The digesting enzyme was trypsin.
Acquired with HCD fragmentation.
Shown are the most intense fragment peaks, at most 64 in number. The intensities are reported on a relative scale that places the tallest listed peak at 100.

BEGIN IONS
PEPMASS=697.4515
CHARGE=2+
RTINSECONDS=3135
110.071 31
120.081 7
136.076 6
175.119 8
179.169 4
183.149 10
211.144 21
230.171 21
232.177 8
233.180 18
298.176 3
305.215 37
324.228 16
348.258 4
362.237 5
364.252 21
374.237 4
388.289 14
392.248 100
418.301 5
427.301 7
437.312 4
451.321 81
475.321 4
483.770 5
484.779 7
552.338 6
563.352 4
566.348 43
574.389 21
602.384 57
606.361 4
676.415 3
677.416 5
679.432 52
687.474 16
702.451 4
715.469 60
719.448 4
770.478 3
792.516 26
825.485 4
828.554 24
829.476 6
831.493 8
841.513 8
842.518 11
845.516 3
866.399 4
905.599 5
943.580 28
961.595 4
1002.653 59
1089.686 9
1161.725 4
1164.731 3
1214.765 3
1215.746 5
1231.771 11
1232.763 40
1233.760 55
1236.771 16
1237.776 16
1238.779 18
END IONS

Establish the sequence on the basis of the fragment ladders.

The precursor's neutral mass is 1392.888 Da, given m/z 697.4515 and charge 2+.

y-ion ladder, read starting at the C-terminus, from H2O plus a proton (19.018):
y1 451.321: +432.303 = K(+304.21)
y2 566.348: +115.027 = D
y3 679.432: +113.084 = L/I
y4 792.516: +113.084 = L/I
y5 905.599: +113.083 = L/I
y6 1002.653: +97.054 = P
Remainder from the last y ion to MH+: 391.24 = S with the terminal +304.21

Reading the b ions from the N-terminus, with a proton (1.007) as the start:
b1 392.248: +391.241 = S with the terminal +304.21
b3 602.384: +210.136 = a gap (could be L/I + P, in either order)
b4 715.469: +113.085 = L/I
b5 828.554: +113.085 = L/I
b6 943.580: +115.026 = D
MH+ less water exceeds the last b ion by 432.31, corresponding to K(+304.21)

The assignment is (tmtpro)-SPLIIDK(tmtpro), and calculation gives its mass as 1392.884 Da. Telling L from I takes more than these masses.

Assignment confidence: 0.99
Fragment annotation: b1 (392.248); y1 (451.321); b4 (715.469); y6 (1002.653); b3 (602.384); y3 (679.432); y2 (566.348); intact tag (305.215); b6 (943.580); y4 (792.516); b5 (828.554); internal PL (211.144); a1 (364.252); a3 (574.389); a4 (687.474); internal PLI (324.228); internal PL-CO (183.149); internal PLIID (552.338); y5 (905.599); internal PLII (437.312)